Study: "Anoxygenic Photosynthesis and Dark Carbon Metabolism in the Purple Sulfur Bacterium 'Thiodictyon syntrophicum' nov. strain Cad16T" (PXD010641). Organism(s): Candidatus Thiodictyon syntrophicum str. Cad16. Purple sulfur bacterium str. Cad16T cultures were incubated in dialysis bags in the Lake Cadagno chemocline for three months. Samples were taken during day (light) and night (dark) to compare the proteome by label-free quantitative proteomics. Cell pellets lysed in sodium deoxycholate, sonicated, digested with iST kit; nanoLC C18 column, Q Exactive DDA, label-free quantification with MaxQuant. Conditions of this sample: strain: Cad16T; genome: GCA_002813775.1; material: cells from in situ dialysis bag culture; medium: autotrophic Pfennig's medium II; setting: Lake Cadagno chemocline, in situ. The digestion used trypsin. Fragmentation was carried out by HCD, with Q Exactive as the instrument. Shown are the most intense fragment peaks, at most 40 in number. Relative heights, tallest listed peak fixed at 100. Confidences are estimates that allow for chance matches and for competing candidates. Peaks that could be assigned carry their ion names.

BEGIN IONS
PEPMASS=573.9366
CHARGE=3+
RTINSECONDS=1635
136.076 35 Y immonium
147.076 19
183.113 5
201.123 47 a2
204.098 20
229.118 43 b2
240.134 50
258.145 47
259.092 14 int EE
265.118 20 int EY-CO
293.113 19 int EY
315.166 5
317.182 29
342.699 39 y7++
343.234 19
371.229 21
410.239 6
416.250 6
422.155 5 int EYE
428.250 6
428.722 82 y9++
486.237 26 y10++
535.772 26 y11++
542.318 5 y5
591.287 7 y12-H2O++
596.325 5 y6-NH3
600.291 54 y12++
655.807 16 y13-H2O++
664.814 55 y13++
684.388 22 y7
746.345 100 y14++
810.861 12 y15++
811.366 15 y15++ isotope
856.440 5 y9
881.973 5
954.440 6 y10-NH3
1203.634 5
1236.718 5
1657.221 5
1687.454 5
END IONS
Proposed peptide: VEYEEVDGDAAGGRPR
Assignment confidence: 0.99
PTMs: none
Precursor mass error: +1.1 ppm
Matched intensity: 72%
Bond coverage: 9 of 15
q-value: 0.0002
From protein: Translation initiation factor IF-2 (infB, A0A2K8U6V3)
Location: 341-356
Order taken from the database: G8-D9, G12-R16